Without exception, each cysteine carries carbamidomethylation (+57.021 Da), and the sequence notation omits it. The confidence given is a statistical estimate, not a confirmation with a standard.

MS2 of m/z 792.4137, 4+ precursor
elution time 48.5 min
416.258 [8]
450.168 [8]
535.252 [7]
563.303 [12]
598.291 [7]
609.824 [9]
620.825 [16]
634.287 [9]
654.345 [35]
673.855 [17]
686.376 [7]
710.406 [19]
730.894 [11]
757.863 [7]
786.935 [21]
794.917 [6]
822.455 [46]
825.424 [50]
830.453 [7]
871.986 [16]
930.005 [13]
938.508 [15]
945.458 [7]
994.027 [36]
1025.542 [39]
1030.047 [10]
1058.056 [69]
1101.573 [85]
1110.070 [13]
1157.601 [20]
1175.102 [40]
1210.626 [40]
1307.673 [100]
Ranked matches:
- YGNDIAIAFSGAEDVALIEYAHLTGRPFR (prob. 90%)
Modified residues: none
Chemical formula: C144H216N38O43
Calculated monoisotopic mass: 3165.5883 Da
Error: +11.8 ppm
Matched intensity: 48%
Neutral mass: 3165.626 Da
Order taken from the database: Y1-D4, I5-A6, G11-A12, E13-D14, E19-R29
Peak annotations:
1101.573: y20^2
1058.056: y19^2
822.455: y14^2
1210.626: y22^2
1175.102: y21^2
994.027: y17^2
786.935: y13^2
673.855: y11^2
871.986: y15^2
634.287: b6
450.168: b4
Apparently also in the isolation window: TDKIKDEDIVTLVDQFPGQSIDFFGALR [z=4] - y6 710.406, y7 825.424, y8 938.508, b8 945.458, y9 1025.542, y12 1307.673

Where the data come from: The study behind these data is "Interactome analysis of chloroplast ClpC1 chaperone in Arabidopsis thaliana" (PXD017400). Species of origin: Arabidopsis thaliana. The sample: material: rosette leaf, StrepTactin affinity eluate. Proteins were subjected to digestion with trypsin. Measured on Q Exactive.